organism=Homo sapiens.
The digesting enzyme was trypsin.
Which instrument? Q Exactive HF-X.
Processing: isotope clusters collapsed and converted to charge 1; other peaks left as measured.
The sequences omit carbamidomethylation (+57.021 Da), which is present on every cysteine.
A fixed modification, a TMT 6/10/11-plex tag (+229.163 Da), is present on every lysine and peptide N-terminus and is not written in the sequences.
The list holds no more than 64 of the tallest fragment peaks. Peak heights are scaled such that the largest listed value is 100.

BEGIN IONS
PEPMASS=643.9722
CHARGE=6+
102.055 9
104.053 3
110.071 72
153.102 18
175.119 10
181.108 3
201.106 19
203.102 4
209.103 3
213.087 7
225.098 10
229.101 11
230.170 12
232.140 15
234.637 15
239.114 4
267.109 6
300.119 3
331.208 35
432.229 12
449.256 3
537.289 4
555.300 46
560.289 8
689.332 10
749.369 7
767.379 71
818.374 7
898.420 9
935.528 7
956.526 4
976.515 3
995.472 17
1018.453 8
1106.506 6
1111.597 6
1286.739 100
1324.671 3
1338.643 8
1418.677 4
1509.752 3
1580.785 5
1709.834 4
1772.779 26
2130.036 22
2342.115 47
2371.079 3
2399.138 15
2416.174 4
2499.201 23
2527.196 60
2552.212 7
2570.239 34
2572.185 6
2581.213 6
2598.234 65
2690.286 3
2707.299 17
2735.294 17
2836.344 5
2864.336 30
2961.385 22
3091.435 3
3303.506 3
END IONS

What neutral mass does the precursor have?
Subtract 1.00728 from the m/z and multiply the result by 6: 3857.790 Da.

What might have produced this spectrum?
#1 SDQEEAEGPRAEEDKPDGQAHEPMPDSHVGR	99%

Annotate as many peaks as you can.
102.055 = imm(E), 104.053 = imm(M), 110.071 = imm(H), 175.119 = y1, 181.108 = internal AH-CO, 201.106 = internal PM-CO, 209.103 = internal AH, 213.087 = internal PD, 225.098 = internal SH, 229.101 = internal PM, 230.170 = cleaved tag, 232.140 = y2, 234.637 = y4 2+, 239.114 = internal HE-CO, 267.109 = internal HE, 300.119 = internal PDS, 331.208 = y3, 432.229 = b2, 537.289 = y5-H2O, 555.300 = y5, 560.289 = b3, 689.332 = b4, 749.369 = y7-H2O, 767.379 = y7, 818.374 = b5, 898.420 = y8, 995.472 = y9, 1018.453 = b7, 1106.506 = y10-H2O, 1772.779 = b14, 2130.036 = b15, 2342.115 = b17, 2399.138 = b18, 2499.201 = a19, 2527.196 = b19, 2570.239 = a20, 2581.213 = b20-NH3, 2598.234 = b20, 2707.299 = a21, 2735.294 = b21, 2836.344 = a22, 2864.336 = b22, 2961.385 = b23

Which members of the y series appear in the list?
y1, y2, y3, y4, y5, y7, y8 and y9.

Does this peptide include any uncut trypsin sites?
1; cleavage was missed after R10.

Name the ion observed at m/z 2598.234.
m/z 2598.234 is labelled b20, which refers to the first 20 residues (SDQEEAEGPRAEEDKPDGQA), charge 1+.